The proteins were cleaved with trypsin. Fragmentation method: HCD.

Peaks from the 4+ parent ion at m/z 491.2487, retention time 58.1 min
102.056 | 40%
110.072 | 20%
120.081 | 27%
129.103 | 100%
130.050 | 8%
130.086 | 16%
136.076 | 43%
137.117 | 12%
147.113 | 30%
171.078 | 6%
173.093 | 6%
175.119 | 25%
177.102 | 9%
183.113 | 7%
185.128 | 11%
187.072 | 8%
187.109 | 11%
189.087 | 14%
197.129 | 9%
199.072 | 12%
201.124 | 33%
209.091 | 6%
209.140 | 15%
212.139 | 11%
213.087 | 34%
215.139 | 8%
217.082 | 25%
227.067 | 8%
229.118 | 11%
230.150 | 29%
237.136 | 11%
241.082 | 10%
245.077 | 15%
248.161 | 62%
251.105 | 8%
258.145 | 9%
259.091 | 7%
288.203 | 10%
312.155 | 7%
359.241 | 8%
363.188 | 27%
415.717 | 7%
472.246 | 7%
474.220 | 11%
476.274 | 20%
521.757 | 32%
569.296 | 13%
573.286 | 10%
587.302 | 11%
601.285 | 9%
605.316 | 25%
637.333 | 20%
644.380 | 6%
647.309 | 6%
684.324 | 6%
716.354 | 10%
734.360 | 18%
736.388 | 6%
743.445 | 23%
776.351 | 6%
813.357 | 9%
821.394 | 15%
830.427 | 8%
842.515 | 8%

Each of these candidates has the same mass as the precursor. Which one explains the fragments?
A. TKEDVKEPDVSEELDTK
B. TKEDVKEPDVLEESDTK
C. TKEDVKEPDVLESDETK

Option A. Per candidate, the matched b and y ions number 13 for A, 10 for B and 9 for C.

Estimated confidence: 0.99
What each peak is: [(129.103, "y1-18"), (248.161, "y2"), (102.056, "E immonium"), (521.757, "b9(2+)"), (147.113, "y1"), (230.150, "b2"), (363.188, "y3"), (605.316, "y5"), (476.274, "y4"), (734.360, "y6"), (130.086, "y1-17"), (821.394, "y7"), (587.302, "y5-18"), (212.139, "b2-18"), (474.220, "b4"), (716.354, "y6-18"), (573.286, "b5"), (830.427, "b7"), (415.717, "b7(2+)"), (312.155, "internal-PDV"), (173.093, "y3-18(2+)")]